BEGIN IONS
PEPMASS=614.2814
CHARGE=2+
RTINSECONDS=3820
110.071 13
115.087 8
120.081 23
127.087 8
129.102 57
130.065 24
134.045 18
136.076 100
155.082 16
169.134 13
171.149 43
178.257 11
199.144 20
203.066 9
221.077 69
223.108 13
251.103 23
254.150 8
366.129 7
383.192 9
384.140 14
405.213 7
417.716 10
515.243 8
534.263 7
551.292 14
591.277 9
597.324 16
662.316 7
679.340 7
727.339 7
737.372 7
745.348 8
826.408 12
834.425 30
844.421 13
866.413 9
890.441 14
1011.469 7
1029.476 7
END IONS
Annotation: 134.05 [y1], 221.08 [y2], 384.14 [y3], 155.08 [b2], 254.15 [b3], 383.19 [b4], 745.35 [b8], 844.42 [b9], 203.07 [y2-H2O], 366.13 [y3-H2O], 727.34 [b8-H2O], 826.41 [b9-H2O], 127.09 [a2], 223.11 [int(YS-CO)], 251.10 [int(YS)], 405.21 [int(AFSV)], 120.08 [immonium F], 136.08 [immonium Y]
Candidate: GPVEGAFSVYSD
ID confidence: 99%
Calculated monoisotopic mass: 1226.5455 Da | Precursor error: +2.2 ppm | Backbone bonds with an ion: 7 of 11 | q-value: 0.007 | Protein match: Cathepsin B (CTSB, P07858) | Residues: 247-258 | Measured neutral mass: 1226.548 Da | Order not fixed by the main ion series: G1-P2, G5-S8

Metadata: Origin (species): Homo sapiens. Conditions of this sample: material: brain tumor tissue; clinical group: medulloblastoma; extract: HLA class II immunoprecipitation (Tü39 and L243). No protease was added before measurement. MS instrument: Orbitrap Fusion Lumos | fragmentation: HCD.